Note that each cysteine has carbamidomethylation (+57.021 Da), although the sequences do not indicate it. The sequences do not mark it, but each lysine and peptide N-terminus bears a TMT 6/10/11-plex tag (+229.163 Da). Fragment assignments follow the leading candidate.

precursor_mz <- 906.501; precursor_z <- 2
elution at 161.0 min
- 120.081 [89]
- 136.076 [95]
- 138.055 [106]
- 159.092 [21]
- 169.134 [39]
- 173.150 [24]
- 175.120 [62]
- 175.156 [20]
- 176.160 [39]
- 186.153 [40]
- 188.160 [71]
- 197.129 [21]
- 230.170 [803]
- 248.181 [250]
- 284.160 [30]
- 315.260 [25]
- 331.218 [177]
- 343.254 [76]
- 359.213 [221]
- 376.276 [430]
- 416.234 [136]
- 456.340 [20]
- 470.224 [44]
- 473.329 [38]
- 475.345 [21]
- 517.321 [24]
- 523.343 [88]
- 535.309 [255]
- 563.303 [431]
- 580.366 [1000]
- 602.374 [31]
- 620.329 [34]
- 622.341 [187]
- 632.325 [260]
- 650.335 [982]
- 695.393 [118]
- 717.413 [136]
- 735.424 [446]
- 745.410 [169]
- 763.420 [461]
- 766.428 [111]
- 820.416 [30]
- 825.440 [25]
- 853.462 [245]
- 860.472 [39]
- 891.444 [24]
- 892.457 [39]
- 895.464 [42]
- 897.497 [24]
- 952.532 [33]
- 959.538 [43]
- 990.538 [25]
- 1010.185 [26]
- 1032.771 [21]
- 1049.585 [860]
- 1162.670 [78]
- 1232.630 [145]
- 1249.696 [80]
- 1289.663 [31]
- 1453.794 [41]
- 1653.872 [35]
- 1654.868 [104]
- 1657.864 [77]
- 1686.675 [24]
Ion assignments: 120.081 Imm-F, 169.134 int. PV-CO, 197.129 int. PV, 230.170 whole tag, 284.160 int. PVS, 331.218 a(1), 359.213 b(1), 376.276 y(1), 416.234 b(2), 470.224 int. PVSAD, 523.343 y(2), 535.309 a(3), 563.303 b(3), 580.366 y(3), 622.341 a(4), 632.325 b(4)-H2O, 650.335 b(4), 695.393 y(4), 735.424 a(5), 745.410 b(5)-H2O, 763.420 b(5), 766.428 y(5), 853.462 y(6), 860.472 b(6), 897.497 precursor-H2O++, 952.532 y(7), 959.538 b(7), 1049.585 y(8), 1162.670 y(9), 1232.630 b(10), 1249.696 y(10), 1289.663 b(11), 1453.794 y(12)
First choice: EGFSIPVSADGFK
Estimated probability: 99%
PTMs: only the fixed ones
Molecular formula: C78[13C]8H132N16[15N]2O24
Calculated monoisotopic mass: 1810.9871 Da
Explained intensity: 83%
Backbone bonds with an ion: 12 of 12
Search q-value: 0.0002
Neutral mass: 1810.987 Da
Stretches of unproven order: none

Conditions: The specimen is from Homo sapiens. Protease: trypsin. Tandem mass spectra were obtained on Q Exactive by means of HCD fragmentation.